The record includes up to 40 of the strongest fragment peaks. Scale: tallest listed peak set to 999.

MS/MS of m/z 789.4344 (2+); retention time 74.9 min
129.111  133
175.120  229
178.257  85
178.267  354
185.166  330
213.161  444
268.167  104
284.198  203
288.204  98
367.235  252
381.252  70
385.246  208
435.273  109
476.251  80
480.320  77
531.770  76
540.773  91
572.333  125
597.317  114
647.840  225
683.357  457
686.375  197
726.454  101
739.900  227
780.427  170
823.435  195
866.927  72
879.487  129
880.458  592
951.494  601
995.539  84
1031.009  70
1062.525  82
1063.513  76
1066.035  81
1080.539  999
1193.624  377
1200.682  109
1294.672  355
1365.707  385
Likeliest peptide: VLATIEAGHNHFLR - 99%
Mods: none | Formula: C71H112N22O19 | Monoisotopic mass: 1576.8474 Da | Error: +4.3 ppm | Backbone bonds with an ion: 13 of 13 | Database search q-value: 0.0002 | Protein: 4-hydroxythreonine-4-phosphate dehydrogenase protein (pdxAb, Q2K1V4) | Measured neutral mass: 1576.854 Da
Peaks accounted for:
175.120 y(1)
288.204 y(2)
435.273 y(3)
572.333 y(4)
686.375 y(5)
823.435 y(6)
880.458 y(7)
951.494 y(8)
476.251 y(8)(2+)
1080.539 y(9)
540.773 y(9)(2+)
1193.624 y(10)
597.317 y(10)(2+)
1294.672 y(11)
647.840 y(11)(2+)
1365.707 y(12)
683.357 y(12)(2+)
739.900 y(13)(2+)
213.161 b(2)
284.198 b(3)
385.246 b(4)
1062.525 y(9)-H2O
1063.513 y(9)-NH3
531.770 y(9)-H2O(2+)
367.235 b(4)-H2O
480.320 b(5)-H2O
185.166 a(2)
780.427 precursor-H2O(2+)

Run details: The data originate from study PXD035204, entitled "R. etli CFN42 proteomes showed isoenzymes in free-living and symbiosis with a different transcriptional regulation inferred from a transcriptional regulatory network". The specimen is from Rhizobium etli CFN 42. Sample conditions: strain: CFN42; material: bacteroids from root nodules; setting: symbiosis with Phaseolus vulgaris; time: 18 days post-inoculation. Proteolysis was carried out with trypsin. Instrument: LTQ; fragmentation: HCD.